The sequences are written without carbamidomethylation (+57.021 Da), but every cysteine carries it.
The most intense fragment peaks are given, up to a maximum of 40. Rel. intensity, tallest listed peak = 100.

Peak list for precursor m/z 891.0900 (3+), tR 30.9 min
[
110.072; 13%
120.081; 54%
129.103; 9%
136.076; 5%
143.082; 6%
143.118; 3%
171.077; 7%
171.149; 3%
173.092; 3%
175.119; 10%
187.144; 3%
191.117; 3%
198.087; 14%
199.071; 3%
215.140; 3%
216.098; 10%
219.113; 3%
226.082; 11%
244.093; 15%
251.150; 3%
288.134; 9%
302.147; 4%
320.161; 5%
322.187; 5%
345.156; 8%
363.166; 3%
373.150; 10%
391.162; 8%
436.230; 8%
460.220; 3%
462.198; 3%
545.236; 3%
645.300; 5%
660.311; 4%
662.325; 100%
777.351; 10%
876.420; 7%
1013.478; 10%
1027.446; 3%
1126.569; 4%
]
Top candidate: (ac)-GTFSQLSELHCDKLHVDPENFR
P(correct): 90%
PTMs: acetylation on the N-terminus | Elemental formula: C116H175N33O38S | Bond coverage: 8 of 21 | Source protein: Hemoglobin subunit delta (HBD, P02042) | Neutral mass: 2670.248 Da | Residues whose order the peaks leave open: G1-K13, P18-E19
Fragment assignments: Imm-H at 110.072, Imm-F at 120.081, a2 at 173.092, y1 at 175.119, int SQ-H2O at 198.087, int SQ at 216.098, int EN-H2O at 226.082, int EN at 244.093, int LH at 251.150, a3 at 320.161, y2 at 322.187, int FSQ-H2O at 345.156, int FSQ at 363.166, int ENF-H2O at 373.150, int ENF at 391.162, y3 at 436.230, b5-H2O at 545.236, y5-NH3 at 645.300, y5 at 662.325, y6 at 777.351, y7 at 876.420, y8 at 1013.478, y9 at 1126.569

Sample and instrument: Species of origin: Homo sapiens. Biopsy tissue sections fractionated (cytoplasmic fraction), digested and analysed by label-free LC-MS/MS on a Q Exactive. Sample details: material: tumor-near breast tissue section; clinical group: breast adenocarcinoma; method: label-free LC-MS/MS, Q Exactive. The peptides result from digestion with trypsin. Fragmented using HCD.